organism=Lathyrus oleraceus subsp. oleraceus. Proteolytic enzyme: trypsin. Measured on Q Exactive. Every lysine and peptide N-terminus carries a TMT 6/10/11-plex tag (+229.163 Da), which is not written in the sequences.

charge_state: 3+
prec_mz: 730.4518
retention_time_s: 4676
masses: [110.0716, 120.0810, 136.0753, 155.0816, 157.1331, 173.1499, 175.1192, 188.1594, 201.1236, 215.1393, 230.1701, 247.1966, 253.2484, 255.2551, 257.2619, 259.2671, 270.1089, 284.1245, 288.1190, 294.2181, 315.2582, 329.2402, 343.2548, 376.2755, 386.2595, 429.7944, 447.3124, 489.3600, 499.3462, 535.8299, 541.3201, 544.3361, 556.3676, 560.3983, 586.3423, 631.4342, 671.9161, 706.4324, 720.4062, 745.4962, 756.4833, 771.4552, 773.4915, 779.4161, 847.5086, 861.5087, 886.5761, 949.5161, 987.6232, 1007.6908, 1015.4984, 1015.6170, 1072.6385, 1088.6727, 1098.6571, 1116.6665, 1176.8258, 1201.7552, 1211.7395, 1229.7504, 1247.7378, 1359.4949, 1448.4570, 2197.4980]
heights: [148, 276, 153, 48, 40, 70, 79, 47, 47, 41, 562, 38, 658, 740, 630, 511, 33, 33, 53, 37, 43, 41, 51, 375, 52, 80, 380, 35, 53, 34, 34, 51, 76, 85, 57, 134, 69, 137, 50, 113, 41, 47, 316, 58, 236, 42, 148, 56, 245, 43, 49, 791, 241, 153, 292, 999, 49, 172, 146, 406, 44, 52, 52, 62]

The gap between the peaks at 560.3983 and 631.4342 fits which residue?
Delta = 71.0359; match: alanine (A) (residue mass 71.0371).

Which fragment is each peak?
| m/z | ion |
|---|---|
| 376.28 | y1 +K |
| 447.31 | y2 +A |
| 560.40 | y3 +I |
| 631.43 | y4 +A |
| 847.51 | y6 +SE |
| 294.22 | b1++ +K |
| 773.49 | b3 +GE |
| 886.58 | b4 +L |
| 1015.62 | b5 +E |
| 1116.67 | b6 +T |
| 1229.75 | b7 +L |
| 671.92 | b8++ +I |
| 1098.66 | b6-H2O |
| 1211.74 | b7-H2O |
| 706.43 | b9-H2O++ |
| 745.50 | a3 |
| 987.62 | a5 |
| 1088.67 | a6 |
| 1201.76 | a7 |
| 201.12 | int IS |
| 215.14 | int TL |
| 270.11 | int SEA-H2O |
| 288.12 | int SEA |
| 230.17 | whole tag |

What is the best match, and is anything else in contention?
KGELETLISEAIAK
Estimated confidence: 99%
Lower-ranked matches: none